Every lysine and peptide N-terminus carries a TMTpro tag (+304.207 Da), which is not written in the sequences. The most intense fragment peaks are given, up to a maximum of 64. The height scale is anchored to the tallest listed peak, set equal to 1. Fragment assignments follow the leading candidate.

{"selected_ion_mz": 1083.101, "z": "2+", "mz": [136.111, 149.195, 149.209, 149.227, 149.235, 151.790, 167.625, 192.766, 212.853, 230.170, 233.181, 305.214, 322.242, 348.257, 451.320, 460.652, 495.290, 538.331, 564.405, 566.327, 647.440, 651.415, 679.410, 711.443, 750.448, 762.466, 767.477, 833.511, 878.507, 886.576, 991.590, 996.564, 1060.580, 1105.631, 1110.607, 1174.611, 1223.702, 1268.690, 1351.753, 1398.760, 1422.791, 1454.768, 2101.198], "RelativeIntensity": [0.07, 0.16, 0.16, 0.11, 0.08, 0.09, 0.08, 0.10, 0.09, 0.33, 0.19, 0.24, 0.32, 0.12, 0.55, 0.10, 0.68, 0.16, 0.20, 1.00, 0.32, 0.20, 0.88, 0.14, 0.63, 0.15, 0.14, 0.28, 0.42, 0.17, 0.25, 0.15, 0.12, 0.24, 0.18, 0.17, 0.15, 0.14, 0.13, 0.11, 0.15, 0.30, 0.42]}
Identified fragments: 305.214 = intact tag, 451.320 = y1+, 495.290 = b1+, 538.331 = a2+, 564.405 = y2+, 566.327 = b2+, 647.440 = y3-CH4SO+, 651.415 = a3+, 679.410 = b3+, 711.443 = y3+, 750.448 = b4+, 762.466 = y4-CH4SO+, 833.511 = y5-CH4SO+, 878.507 = b5+, 991.590 = b6+, 996.564 = y6-CH4SO+, 1105.631 = b7+, 1110.607 = y7-CH4SO+, 1174.611 = y7+, 1223.702 = y8-CH4SO+, 1268.690 = b8+, 1351.753 = y9-CH4SO+, 1422.791 = y10-CH4SO+, 1454.768 = b10+
Proposed sequence: W(+3.99)AIAQLNYADM(+15.99)LK
Confidence: 90%
Close rivals: none in contention
Chemical formula: C86[13C]14H159N19[15N]4O27S; Calculated mass: 2164.1848 Da; Share of listed intensity explained: 72%; Source protein: Cytoplasmic dynein 1 heavy chain 1 (Dync1h1, Q9JHU4); Organism: Mus musculus; Precursor neutral mass: 2164.187 Da; Residues the ladder does not order: A9-D10

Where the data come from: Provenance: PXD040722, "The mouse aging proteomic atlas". The sample was taken from Mus musculus. Protease for the digest: trypsin. Source instrument: Orbitrap Fusion Lumos.